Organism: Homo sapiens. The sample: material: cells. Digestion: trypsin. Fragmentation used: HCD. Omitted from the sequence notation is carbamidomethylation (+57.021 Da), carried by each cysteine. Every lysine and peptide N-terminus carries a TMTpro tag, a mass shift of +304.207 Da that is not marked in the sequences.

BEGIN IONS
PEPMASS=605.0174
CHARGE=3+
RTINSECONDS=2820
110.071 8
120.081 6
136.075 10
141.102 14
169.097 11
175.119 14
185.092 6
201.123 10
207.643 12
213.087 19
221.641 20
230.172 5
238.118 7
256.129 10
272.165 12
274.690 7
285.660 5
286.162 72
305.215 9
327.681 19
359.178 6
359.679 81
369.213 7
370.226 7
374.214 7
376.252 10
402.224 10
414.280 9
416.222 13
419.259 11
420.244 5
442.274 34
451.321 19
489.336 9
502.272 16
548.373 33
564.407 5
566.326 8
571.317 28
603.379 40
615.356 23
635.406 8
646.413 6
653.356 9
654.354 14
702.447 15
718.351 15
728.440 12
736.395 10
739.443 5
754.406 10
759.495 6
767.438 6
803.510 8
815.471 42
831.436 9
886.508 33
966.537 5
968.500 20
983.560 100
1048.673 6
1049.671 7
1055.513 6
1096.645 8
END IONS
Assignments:
m/z 136.075: immonium Y
m/z 274.690: y2++
m/z 305.215: cleaved tag
m/z 376.252: b1
m/z 451.321: y1
m/z 489.336: b2
m/z 548.373: y2
m/z 603.379: b3
m/z 635.406: y3
m/z 702.447: b4
Proposed peptide: ALNVTPDYSPK, probability 99%
Mods: only the fixed ones; Elemental formula: C70[13C]14H135N15[15N]4O24; Theoretical neutral mass: 1812.0278 Da; Mass error: +1.4 ppm; Explained intensity: 16%; From protein: Tetratricopeptide repeat protein 5 (TTC5, Q8N0Z6); Residues: 77-87; Organism: Homo sapiens; Residues the ladder does not order: T5-Y8